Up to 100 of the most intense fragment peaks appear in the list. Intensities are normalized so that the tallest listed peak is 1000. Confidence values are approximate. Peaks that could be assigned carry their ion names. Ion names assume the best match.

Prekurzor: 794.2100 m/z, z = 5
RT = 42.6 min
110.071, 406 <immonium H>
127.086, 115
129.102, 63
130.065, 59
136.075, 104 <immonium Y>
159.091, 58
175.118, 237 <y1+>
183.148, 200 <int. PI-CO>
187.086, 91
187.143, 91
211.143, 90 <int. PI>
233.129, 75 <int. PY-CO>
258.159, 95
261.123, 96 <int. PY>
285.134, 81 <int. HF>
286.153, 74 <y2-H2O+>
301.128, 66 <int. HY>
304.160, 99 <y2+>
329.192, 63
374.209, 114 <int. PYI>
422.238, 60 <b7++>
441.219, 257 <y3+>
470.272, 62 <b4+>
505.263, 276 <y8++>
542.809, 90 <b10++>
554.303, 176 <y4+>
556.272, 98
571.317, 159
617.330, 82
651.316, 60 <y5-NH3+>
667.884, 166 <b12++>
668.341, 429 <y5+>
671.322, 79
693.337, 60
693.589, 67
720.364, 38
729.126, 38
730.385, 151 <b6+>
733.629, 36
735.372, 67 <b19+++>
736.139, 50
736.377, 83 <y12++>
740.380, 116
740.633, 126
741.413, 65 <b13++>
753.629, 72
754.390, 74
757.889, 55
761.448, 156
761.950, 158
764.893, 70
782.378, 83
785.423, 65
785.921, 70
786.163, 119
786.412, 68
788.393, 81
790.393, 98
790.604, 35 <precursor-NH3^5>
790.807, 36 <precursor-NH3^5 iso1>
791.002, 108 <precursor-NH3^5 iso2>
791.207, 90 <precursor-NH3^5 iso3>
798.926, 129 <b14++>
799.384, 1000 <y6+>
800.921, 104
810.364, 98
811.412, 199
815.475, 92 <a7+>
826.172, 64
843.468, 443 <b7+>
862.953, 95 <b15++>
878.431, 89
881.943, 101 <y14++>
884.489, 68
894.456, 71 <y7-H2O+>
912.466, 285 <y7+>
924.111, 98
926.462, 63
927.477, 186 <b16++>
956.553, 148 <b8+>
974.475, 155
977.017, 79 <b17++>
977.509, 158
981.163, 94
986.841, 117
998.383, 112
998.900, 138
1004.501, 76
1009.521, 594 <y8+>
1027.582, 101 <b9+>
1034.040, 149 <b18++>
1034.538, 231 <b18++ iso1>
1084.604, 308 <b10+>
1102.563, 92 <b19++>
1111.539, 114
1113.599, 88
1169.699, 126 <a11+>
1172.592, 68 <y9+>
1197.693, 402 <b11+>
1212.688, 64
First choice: LAERPYIIAGLHFDQEVNHYKGKNYPIMNLHER at M+1
How sure: 0.90
Also possible: none
Mods: none
Calculated mass: 3965.0159 Da
Cleavages seen: 25 of 32
Protein match: Ethanolamine-phosphate cytidylyltransferase (PCYT2, Q99447)
Residues the ladder does not order: L1-R4, P5-Y6, Y20-K21, G22-N24

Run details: Species sampled: Homo sapiens. Cleavage enzyme: trypsin. Precursor fragmentation: HCD.